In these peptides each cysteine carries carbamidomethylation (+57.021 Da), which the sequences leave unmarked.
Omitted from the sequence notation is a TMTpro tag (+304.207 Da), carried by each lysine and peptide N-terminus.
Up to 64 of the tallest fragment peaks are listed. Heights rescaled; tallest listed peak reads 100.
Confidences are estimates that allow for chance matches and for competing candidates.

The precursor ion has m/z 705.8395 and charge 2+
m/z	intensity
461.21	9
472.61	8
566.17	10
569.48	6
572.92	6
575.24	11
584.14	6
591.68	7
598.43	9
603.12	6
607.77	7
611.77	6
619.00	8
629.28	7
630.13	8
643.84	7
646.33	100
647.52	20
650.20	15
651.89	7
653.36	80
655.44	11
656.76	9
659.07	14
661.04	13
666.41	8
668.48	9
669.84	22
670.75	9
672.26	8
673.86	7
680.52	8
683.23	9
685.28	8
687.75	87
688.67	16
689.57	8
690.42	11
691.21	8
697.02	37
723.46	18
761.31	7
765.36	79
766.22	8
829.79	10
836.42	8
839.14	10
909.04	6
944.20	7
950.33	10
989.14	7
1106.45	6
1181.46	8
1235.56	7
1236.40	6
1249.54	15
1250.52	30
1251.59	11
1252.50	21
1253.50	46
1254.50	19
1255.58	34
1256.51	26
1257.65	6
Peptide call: GCQDANSQAR (99%)
Modifications: only the fixed ones; Elemental formula: C48[13C]7H92N18[15N]2O21S; Precursor error: +0.2 ppm; Bonds covered: 4 of 9; Protein match: Serine/threonine-protein kinase ATR (ATR, Q13535); Observed mass: 1409.664 Da
Assignments:
461.21	9	y4
472.61	8	unassigned
566.17	10	unassigned
569.48	6	unassigned
572.92	6	unassigned
575.24	11	y5
584.14	6	unassigned
591.68	7	unassigned
598.43	9	unassigned
603.12	6	unassigned
607.77	7	unassigned
611.77	6	unassigned
619.00	8	unassigned
629.28	7	y6-NH3
630.13	8	unassigned
643.84	7	unassigned
646.33	100	y6
647.52	20	y6 isotope
650.20	15	b3
651.89	7	unassigned
653.36	80	unassigned
655.44	11	unassigned
656.76	9	unassigned
659.07	14	unassigned
661.04	13	unassigned
666.41	8	unassigned
668.48	9	unassigned
669.84	22	unassigned
670.75	9	unassigned
672.26	8	unassigned
673.86	7	unassigned
680.52	8	unassigned
683.23	9	unassigned
685.28	8	unassigned
687.75	87	unassigned
688.67	16	unassigned
689.57	8	unassigned
690.42	11	unassigned
691.21	8	unassigned
697.02	37	p-H2O²⁺
723.46	18	unassigned
761.31	7	y7
765.36	79	b4
766.22	8	b4 isotope
829.79	10	unassigned
836.42	8	b5
839.14	10	unassigned
909.04	6	unassigned
944.20	7	unassigned
950.33	10	b6
989.14	7	unassigned
1106.45	6	unassigned
1181.46	8	unassigned
1235.56	7	unassigned
1236.40	6	unassigned
1249.54	15	unassigned
1250.52	30	unassigned
1251.59	11	unassigned
1252.50	21	unassigned
1253.50	46	unassigned
1254.50	19	unassigned
1255.58	34	unassigned
1256.51	26	unassigned
1257.65	6	unassigned

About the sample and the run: Sample organism: Homo sapiens. Sample details: strain: HEK293; material: streptavidin pulldown of cell lysate; extract: biotinylated proteins (BASU proximity labelling, streptavidin enrichment); mixed conditions: ZIKV sfRNA-BoxB or control RNA motif, Zika virus or mock infection. Proteins were proteolysed with trypsin. The peptide ions were fragmented by CID; the mass spectrometer was Q Exactive HF. Low-resolution MS/MS; allow 0.5 m/z on fragment masses.